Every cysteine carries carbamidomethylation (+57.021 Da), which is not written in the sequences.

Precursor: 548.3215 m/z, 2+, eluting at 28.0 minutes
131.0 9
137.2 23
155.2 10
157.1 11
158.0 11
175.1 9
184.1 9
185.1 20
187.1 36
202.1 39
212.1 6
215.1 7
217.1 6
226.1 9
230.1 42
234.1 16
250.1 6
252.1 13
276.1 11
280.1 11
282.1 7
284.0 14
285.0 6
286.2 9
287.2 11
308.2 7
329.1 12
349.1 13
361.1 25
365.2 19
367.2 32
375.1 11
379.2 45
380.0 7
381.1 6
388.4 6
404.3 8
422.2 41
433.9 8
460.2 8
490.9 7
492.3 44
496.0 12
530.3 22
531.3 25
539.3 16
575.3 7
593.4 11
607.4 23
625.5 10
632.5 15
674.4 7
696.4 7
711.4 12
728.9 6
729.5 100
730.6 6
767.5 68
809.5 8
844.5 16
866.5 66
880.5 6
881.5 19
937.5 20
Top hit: DK[+8.0142]DPPIPVAK[+8.0142] (99%)
Modified residues: a heavy SILAC label on K2 and a heavy SILAC label on K10
Elemental formula: C37[13C]12H82N8[15N]4O15
Mass error: -2.0 ppm
Intensity explained: 31%
Bond coverage: 7 of 9
Species: Homo sapiens
Order taken from the database: P5-I6, P7-V8
What each peak is:
| m/z | ion |
|---|---|
| 155.2 | y1 |
| 226.1 | y2 |
| 422.2 | y4 |
| 632.5 | y6 |
| 729.5 | y7 |
| 365.2 | y7²⁺ |
| 844.5 | y8 |
| 490.9 | y9²⁺ |
| 252.1 | b2 |
| 367.2 | b3 |
| 674.4 | b6 |
| 137.2 | y1-H2O |
| 404.3 | y4-H2O |
| 234.1 | b2-H2O |
| 349.1 | b3-H2O |
| 539.3 | precursor-H2O²⁺ |
| 730.6 | y7 isotope |

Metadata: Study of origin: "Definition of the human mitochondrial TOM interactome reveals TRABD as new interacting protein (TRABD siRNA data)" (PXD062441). The sample was prepared from Homo sapiens. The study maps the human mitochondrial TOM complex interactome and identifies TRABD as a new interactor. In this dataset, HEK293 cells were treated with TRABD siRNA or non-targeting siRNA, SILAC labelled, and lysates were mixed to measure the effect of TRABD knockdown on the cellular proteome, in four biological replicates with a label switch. SILAC-labelled HEK293 Flp-In T-REx cells, siRNA knockdown for 72 h, equal lysate amounts mixed, urea lysis, reduction/alkylation, tryptic in-solution digestion; Vanquish Neo UHPLC coupled to Orbitrap Ascend Tribrid. Sample conditions: strain: HEK293 Flp-In T-REx; material: whole cell lysate; medium: SILAC DMEM high glucose with 10% dialyzed FBS; time: 72 h after siRNA transfection; silac mix: TRABD siRNA versus non-targeting siRNA. Digested with trypsin. Acquisition: HCD on Orbitrap Ascend. MS2 resolution: low (0.5 m/z tolerance).